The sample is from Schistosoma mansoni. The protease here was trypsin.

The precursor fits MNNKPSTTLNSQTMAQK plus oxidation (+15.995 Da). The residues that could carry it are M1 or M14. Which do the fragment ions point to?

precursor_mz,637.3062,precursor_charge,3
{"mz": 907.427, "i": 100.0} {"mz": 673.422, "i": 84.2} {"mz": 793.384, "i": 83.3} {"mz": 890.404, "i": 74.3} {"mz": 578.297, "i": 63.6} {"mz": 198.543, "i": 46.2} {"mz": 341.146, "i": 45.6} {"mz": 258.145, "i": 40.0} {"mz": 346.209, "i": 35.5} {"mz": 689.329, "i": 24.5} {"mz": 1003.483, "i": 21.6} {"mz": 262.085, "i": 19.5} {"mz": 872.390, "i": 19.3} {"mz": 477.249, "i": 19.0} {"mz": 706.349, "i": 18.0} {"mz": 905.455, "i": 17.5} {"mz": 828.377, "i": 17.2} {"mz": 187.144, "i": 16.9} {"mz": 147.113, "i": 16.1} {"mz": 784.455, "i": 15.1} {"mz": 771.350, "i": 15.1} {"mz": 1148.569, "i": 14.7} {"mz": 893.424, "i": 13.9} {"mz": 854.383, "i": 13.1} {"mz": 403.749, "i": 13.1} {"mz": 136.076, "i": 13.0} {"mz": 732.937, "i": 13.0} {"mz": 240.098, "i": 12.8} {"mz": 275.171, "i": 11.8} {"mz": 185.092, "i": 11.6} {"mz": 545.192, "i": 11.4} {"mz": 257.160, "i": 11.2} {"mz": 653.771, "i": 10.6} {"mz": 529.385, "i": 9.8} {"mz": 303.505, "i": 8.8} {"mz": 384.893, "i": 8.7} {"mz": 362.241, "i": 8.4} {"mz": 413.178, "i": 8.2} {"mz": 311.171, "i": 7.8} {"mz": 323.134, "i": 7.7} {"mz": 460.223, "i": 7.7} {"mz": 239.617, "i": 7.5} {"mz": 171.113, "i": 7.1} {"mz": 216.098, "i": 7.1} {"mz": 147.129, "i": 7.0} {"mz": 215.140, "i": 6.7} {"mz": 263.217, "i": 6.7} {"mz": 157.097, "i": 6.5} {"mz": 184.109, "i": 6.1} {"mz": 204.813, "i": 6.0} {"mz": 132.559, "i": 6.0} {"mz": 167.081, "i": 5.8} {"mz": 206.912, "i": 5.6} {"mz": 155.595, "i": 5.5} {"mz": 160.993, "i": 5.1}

The modification is assigned to M1: M(+15.99)NNKPSTTLNSQTMAQK. Placement on M1 fits y7 at 793.384, b8 at 890.404 and y8 at 907.427; placement on M14 does not.

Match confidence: near certain, 99%
Peak labels: y1 147.113, internal PS-CO 157.097, internal PS-H2O 167.081, internal PS 185.092, internal TL-CO 187.144, internal TL 215.140, internal SQ 216.098, y2-H2O 257.160, y2-NH3 258.145, b2 262.085, y2 275.171, y3 346.209, y4-NH3 460.223, y4 477.249, y5 578.297, y6-NH3 689.329, y6 706.349, b7-H2O 771.350, y7 793.384, b8-H2O 872.390, b8 890.404, y8 907.427, b9 1003.483